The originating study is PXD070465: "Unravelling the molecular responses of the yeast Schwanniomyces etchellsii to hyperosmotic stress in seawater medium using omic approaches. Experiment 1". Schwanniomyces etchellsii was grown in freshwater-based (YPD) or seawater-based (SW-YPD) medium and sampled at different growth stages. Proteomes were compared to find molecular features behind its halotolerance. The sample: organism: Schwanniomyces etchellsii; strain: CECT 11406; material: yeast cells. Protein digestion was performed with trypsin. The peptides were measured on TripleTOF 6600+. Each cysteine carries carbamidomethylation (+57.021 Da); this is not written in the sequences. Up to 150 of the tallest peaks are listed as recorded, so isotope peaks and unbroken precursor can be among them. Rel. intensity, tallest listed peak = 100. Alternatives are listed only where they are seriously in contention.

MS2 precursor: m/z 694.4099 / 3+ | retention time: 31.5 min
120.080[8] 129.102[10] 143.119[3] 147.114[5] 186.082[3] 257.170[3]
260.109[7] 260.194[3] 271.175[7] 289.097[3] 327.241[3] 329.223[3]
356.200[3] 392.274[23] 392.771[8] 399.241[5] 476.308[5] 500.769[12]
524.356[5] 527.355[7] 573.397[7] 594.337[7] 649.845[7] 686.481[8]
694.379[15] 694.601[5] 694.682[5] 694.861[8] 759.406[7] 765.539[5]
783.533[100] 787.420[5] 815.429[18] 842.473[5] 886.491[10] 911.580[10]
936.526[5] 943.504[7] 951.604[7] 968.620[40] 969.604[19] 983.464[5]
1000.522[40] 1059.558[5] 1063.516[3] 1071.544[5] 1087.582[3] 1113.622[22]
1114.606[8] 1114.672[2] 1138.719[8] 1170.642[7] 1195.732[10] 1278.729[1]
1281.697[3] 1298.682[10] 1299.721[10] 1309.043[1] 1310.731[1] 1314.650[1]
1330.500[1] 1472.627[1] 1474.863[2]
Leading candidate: VKVTVCGAAGGIGQPLSLLLK - confident
Calculated mass: 2080.2078 Da
Error: +0.0 ppm
Matched intensity: 66%
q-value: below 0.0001
Observed mass: 2080.208 Da
Order not shown by the fragments: V1-V3, T4-V5, C6-A8, S17-L19
Peak identities:
129.10,y1-H2O
147.11,y1
260.19,y2
289.10,internal CGA
327.24,b3
392.27,y7(2+)
500.77,b11(2+)
527.36,b5
573.40,y5
649.85,b14(2+)
686.48,y6
765.54,y7-H2O
783.53,y7
815.43,b8
886.49,b9
911.58,y8
943.50,b10
951.60,y9-NH3
968.62,y9
1000.52,b11
1113.62,b12
1138.72,y11
1170.64,b13
1195.73,y12
1298.68,b14